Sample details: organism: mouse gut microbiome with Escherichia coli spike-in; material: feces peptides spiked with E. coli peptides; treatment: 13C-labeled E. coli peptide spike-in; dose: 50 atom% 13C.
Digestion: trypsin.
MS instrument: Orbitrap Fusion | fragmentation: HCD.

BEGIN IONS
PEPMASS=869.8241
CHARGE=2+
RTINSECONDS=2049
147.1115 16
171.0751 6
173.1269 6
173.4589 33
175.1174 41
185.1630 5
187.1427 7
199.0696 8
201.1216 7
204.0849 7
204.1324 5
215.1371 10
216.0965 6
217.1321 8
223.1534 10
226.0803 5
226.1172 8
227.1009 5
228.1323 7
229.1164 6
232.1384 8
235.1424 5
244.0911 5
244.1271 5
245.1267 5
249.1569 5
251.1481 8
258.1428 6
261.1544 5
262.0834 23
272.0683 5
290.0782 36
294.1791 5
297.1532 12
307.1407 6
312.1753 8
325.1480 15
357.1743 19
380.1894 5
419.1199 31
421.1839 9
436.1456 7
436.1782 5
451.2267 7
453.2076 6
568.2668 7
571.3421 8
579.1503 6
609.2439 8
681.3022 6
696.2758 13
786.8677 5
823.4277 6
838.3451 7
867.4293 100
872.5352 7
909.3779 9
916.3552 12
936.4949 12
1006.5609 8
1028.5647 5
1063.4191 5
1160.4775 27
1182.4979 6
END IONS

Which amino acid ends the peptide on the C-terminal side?
Lysine, i.e. K.

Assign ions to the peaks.
- y1, 147.11
- a2, 262.08
- b2-H2O, 272.07
- b2, 290.08
- y2, 307.14
- b3, 419.12
- y3, 421.18
- b4, 579.15
- y5, 609.24
- y6, 696.28
- y8, 916.36
- y9, 1063.42
- y10, 1160.48

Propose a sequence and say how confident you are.
1. C[Carbamidomethyl]EEC[Carbamidomethyl]PFGYSGMNC[Carbamidomethyl]K	near certain, 99%